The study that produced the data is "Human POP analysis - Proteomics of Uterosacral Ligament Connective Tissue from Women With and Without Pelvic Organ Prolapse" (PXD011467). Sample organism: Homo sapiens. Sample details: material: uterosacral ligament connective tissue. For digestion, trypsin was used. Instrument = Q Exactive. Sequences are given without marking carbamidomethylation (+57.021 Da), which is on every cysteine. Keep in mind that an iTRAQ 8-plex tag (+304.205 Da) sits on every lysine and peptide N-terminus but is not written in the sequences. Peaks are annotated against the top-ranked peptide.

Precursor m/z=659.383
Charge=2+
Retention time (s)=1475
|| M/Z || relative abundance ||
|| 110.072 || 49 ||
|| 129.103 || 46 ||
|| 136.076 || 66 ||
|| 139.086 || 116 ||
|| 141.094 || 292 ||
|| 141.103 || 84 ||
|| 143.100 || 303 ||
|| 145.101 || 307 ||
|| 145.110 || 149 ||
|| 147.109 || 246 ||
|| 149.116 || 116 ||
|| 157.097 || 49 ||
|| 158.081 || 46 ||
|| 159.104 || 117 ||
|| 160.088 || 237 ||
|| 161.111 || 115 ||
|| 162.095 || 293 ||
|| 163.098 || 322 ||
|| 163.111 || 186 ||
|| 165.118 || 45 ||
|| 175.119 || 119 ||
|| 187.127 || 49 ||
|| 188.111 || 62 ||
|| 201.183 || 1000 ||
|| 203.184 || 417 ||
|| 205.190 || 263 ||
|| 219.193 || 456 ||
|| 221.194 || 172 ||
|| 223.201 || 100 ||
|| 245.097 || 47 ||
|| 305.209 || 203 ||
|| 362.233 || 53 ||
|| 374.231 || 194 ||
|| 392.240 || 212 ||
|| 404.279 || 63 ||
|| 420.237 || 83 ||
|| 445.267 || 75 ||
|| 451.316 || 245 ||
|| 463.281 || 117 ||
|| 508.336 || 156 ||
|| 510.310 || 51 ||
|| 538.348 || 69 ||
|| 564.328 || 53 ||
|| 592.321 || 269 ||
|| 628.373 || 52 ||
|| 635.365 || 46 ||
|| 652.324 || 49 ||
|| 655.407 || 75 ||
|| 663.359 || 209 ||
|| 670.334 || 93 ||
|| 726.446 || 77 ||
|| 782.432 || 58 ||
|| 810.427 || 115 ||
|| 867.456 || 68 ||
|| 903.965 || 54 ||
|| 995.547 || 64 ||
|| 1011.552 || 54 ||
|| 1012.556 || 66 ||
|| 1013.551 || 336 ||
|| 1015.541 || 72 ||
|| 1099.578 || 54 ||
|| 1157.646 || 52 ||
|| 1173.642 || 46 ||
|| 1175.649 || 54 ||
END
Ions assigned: 592.321: b3, 451.316: y1, 392.240: b1, 663.359: b4, 305.209: whole tag, 508.336: y2, 463.281: b2, 810.427: b5, 726.446: y4, 655.407: y3, 445.267: b2-H2O, 867.456: b6, 782.432: a5, 564.328: a3, 635.365: a4
Leading candidate: SAEAFGK
Estimated probability: 99%
Mods: only the fixed ones; Matched intensity: 21%; Cleavages seen: 6 of 6; From protein: Transcription intermediary factor 1-beta (TRIM28, Q13263); Location: 401-407